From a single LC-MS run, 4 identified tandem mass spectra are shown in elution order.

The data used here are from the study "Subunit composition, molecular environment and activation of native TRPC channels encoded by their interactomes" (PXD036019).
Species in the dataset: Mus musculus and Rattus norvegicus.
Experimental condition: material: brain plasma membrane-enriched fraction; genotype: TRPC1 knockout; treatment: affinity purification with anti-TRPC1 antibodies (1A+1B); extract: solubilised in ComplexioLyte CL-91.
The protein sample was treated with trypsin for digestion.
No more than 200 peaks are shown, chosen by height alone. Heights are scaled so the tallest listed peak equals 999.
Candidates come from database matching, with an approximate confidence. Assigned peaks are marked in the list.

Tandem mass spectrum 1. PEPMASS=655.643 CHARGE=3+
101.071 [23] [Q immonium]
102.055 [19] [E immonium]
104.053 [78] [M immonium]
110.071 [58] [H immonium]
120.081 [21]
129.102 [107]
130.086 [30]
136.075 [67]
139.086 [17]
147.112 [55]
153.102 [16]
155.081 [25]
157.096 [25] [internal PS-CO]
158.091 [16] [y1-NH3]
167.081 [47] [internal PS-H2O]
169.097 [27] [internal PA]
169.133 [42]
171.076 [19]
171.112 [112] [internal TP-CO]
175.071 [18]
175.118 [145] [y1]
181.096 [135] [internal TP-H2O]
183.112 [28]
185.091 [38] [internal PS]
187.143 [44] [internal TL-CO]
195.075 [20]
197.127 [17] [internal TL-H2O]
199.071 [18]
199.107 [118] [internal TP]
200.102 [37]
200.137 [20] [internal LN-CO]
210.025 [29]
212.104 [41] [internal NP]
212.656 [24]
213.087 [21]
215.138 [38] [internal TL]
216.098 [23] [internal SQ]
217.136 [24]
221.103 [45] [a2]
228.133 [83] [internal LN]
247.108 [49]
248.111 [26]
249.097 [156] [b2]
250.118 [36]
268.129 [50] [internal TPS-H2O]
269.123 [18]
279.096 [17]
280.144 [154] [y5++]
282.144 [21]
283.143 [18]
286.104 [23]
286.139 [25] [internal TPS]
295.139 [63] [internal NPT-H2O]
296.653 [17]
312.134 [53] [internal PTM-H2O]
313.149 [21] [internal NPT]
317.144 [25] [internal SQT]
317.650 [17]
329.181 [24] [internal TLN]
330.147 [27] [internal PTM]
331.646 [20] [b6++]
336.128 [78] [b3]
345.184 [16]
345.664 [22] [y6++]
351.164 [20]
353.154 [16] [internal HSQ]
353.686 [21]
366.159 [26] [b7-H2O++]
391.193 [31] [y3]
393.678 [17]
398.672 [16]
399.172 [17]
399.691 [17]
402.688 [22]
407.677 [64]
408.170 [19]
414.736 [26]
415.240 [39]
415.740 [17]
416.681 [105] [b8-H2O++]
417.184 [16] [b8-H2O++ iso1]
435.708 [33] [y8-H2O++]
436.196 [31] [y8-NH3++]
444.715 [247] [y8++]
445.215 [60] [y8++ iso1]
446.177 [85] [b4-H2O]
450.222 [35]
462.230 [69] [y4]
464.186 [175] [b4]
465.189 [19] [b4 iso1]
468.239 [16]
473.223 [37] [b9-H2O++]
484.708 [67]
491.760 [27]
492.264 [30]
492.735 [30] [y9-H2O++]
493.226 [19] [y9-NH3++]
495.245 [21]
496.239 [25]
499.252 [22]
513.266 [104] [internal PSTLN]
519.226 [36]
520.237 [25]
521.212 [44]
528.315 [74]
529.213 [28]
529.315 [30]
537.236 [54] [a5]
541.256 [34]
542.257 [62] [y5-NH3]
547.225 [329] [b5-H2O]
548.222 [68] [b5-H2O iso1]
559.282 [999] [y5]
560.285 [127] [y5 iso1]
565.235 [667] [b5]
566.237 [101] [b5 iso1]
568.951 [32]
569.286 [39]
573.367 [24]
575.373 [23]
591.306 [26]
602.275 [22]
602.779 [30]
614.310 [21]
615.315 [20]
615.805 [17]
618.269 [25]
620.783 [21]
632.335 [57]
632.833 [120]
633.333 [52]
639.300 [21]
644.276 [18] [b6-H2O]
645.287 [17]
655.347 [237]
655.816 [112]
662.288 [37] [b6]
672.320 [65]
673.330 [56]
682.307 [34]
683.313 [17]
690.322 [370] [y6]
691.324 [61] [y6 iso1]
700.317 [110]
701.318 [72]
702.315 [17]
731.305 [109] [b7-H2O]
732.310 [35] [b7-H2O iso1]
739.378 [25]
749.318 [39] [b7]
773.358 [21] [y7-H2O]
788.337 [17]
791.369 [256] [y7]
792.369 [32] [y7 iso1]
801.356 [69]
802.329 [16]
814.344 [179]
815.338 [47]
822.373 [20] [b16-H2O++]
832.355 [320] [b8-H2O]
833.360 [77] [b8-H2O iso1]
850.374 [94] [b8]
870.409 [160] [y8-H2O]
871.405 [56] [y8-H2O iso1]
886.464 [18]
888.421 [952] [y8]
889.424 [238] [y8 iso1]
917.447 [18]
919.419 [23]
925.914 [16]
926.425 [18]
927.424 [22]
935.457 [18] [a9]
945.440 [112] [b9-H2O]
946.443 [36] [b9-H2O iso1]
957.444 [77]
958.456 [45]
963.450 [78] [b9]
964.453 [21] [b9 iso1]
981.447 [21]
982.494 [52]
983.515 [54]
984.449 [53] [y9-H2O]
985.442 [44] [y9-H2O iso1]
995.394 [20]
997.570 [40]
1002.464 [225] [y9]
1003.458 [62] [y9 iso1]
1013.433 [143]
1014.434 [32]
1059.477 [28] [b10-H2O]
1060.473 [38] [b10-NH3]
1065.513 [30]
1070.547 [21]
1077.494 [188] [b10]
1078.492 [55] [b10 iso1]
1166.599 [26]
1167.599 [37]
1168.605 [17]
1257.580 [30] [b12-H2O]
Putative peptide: [Gln->pyro-Glu]-QHSQTPSTLNPTMPASER
Estimated probability: 99%

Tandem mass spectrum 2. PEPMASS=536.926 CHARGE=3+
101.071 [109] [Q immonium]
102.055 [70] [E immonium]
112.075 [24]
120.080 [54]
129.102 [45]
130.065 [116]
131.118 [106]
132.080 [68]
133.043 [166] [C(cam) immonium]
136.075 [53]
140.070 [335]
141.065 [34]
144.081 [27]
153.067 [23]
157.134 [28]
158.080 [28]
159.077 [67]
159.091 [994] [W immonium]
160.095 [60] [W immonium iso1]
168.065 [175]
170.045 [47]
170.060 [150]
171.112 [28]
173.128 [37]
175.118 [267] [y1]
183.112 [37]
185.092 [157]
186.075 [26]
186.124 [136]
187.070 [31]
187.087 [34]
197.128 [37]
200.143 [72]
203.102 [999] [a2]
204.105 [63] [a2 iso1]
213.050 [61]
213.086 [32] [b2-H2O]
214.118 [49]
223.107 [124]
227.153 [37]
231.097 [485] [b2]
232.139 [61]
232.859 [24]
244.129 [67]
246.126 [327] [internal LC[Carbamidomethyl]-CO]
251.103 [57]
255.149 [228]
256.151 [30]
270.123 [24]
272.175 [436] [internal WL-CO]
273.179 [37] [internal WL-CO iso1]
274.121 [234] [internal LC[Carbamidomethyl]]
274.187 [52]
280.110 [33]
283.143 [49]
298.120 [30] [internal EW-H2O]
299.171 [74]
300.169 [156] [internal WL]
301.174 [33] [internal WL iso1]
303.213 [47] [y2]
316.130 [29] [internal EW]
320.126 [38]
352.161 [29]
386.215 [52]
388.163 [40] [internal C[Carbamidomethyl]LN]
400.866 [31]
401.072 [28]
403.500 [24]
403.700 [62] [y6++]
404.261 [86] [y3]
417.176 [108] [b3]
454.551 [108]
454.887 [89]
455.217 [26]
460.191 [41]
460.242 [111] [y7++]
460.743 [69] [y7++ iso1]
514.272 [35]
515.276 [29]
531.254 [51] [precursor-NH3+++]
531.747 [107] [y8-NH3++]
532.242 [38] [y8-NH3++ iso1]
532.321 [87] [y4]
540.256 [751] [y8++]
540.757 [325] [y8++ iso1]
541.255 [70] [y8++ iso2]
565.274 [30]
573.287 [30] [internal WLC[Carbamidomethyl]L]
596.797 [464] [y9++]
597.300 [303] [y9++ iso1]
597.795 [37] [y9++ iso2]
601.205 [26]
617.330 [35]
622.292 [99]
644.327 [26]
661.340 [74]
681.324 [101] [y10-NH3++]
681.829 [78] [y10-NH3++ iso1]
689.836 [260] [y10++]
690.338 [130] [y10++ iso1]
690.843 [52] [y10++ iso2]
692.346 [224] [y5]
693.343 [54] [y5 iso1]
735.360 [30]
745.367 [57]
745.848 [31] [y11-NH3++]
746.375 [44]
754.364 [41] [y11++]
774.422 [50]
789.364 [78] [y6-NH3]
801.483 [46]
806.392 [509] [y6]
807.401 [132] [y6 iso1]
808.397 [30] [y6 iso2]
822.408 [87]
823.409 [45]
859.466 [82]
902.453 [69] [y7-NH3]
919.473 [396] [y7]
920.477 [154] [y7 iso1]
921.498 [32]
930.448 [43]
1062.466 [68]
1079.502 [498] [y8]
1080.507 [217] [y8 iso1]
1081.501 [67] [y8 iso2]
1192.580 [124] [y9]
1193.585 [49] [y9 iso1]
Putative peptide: TEWLC[Carbamidomethyl]LNC[Carbamidomethyl]QTKR
Estimated probability: 99%
Another precursor seems to contribute: LGQLFQGPGR, charge 2, m/z 536.80; its peaks: b2 171.11, y2 232.14, b3 299.17, y4 386.22, y5 514.27, y6 661.34, y7 774.42

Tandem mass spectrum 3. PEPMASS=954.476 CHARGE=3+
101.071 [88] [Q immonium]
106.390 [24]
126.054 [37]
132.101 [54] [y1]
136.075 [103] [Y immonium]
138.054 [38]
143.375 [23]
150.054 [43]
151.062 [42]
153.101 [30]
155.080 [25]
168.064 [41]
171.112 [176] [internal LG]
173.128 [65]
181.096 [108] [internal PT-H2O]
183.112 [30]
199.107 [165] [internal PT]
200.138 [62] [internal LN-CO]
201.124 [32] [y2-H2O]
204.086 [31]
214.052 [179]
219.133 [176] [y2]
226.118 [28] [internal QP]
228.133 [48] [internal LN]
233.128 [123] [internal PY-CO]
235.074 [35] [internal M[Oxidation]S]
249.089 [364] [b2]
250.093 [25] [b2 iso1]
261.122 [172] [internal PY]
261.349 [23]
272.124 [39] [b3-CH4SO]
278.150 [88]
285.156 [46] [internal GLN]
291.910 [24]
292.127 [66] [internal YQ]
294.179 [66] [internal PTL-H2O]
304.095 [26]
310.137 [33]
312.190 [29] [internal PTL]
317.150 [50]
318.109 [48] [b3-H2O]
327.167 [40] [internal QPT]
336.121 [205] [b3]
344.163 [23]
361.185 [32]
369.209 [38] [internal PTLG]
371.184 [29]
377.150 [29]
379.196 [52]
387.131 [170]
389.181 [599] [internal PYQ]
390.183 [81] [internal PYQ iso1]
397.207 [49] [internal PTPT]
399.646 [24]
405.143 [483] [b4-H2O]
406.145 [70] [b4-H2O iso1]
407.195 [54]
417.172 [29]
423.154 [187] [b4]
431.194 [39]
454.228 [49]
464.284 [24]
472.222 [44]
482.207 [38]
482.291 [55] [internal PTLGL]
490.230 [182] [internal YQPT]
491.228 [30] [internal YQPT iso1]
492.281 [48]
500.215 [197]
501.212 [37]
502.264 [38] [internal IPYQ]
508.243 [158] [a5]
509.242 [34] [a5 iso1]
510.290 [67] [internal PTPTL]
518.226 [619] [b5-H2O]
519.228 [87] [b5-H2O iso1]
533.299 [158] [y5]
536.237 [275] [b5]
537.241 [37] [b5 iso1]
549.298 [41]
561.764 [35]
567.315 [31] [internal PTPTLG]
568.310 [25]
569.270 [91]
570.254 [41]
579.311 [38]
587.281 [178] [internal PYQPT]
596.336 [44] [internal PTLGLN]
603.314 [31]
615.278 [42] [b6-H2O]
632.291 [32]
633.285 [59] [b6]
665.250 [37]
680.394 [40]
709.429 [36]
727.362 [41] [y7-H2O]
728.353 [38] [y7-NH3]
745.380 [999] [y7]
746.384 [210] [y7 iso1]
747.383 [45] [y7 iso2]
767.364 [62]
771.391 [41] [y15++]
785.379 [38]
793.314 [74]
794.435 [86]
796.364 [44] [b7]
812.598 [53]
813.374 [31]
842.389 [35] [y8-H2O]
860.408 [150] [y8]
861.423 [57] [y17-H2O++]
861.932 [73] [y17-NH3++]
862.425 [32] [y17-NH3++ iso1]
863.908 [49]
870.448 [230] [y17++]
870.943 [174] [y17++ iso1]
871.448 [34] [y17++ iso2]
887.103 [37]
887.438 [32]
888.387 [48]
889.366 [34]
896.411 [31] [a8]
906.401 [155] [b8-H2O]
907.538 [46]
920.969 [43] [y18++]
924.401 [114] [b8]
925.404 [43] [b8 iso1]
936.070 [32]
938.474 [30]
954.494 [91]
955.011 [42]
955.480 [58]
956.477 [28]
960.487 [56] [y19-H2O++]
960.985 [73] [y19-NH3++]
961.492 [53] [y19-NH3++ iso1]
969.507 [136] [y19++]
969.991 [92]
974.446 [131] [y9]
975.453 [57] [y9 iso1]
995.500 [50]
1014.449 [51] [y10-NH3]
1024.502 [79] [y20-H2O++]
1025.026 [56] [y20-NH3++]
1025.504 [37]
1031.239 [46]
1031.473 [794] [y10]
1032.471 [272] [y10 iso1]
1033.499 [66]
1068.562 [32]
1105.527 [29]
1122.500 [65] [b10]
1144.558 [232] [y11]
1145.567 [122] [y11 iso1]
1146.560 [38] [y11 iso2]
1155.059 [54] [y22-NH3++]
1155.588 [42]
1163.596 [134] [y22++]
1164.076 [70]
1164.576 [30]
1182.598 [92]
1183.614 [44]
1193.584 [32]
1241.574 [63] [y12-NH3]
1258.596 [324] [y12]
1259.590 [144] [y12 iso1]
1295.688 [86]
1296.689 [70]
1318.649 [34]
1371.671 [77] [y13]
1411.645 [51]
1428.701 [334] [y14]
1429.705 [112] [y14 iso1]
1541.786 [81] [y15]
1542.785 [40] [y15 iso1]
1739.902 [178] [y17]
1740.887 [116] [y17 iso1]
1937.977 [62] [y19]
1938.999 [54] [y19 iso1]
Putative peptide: TM[Oxidation]SSIPYQPTPTLGLNLGNDPDRGTSI
Estimated probability: 99%

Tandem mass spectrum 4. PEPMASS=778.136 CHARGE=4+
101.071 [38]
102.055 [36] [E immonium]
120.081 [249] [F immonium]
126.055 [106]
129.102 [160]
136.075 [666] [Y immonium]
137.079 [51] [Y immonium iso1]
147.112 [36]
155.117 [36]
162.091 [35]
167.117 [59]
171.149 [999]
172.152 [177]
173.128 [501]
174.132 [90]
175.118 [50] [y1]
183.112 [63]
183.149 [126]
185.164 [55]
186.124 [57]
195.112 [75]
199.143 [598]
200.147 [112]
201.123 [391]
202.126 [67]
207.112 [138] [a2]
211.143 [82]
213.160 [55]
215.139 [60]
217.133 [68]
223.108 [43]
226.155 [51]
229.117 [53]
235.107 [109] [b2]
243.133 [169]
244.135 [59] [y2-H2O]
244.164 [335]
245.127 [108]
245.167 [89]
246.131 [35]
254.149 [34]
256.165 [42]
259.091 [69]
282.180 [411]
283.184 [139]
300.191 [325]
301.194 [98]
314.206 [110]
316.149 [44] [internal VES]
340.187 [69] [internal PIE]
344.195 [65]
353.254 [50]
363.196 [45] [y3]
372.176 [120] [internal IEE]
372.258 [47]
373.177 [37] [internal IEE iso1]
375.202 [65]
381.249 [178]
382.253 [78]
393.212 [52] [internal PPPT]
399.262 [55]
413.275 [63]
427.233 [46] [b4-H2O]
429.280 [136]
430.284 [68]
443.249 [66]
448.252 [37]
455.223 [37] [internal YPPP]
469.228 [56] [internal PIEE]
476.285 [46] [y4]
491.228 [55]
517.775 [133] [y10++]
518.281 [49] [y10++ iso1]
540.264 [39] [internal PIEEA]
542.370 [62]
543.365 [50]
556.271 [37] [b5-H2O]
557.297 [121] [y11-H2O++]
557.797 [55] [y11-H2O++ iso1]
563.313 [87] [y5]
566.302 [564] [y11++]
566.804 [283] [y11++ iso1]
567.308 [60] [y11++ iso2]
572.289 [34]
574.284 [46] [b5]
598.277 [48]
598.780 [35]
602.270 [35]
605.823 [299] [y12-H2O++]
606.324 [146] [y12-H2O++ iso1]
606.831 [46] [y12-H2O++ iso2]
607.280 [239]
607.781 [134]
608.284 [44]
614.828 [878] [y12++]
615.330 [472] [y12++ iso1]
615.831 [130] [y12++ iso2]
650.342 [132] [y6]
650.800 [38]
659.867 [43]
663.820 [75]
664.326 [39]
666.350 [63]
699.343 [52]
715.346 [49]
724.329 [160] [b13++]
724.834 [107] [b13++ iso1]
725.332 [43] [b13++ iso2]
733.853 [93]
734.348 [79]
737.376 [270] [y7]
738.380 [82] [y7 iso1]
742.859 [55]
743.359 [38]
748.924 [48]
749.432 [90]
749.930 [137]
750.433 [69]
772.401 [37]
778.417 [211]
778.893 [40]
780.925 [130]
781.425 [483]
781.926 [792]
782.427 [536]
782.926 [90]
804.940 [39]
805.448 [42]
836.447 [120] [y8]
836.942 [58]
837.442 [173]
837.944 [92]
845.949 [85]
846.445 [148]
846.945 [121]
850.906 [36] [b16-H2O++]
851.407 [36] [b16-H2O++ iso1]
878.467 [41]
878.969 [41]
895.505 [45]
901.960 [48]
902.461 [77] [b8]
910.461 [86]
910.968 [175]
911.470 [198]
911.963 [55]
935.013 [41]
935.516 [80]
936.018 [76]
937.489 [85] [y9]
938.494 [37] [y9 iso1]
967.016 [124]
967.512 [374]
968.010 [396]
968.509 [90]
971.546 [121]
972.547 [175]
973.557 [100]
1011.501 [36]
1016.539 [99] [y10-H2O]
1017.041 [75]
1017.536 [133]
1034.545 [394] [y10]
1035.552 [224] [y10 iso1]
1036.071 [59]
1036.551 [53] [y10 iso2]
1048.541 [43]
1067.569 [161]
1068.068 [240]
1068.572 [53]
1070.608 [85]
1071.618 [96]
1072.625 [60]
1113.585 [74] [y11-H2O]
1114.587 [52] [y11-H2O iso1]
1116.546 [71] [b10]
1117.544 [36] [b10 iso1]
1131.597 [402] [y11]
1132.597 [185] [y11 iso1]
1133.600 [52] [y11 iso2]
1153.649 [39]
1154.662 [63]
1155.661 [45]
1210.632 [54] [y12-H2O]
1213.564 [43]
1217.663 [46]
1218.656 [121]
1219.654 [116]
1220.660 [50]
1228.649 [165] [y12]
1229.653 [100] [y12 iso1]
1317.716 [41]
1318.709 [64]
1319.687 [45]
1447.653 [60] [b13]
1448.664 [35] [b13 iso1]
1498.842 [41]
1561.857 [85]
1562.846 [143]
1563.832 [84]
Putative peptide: FSPIEEAKDVESDLASYPPPTVSSSLTSR
Estimated probability: 90%
Another precursor seems to contribute: VVTVLEEPFVM[Oxidation]VSENVLGKPK, charge 3, m/z 777.43; its peaks: y1 147.11, b2 199.14, y2 244.16, b3 300.19, y3 372.26, b4 399.26, y4 429.28, y5 542.37, y9 971.55, y10 1070.61, y11 1217.66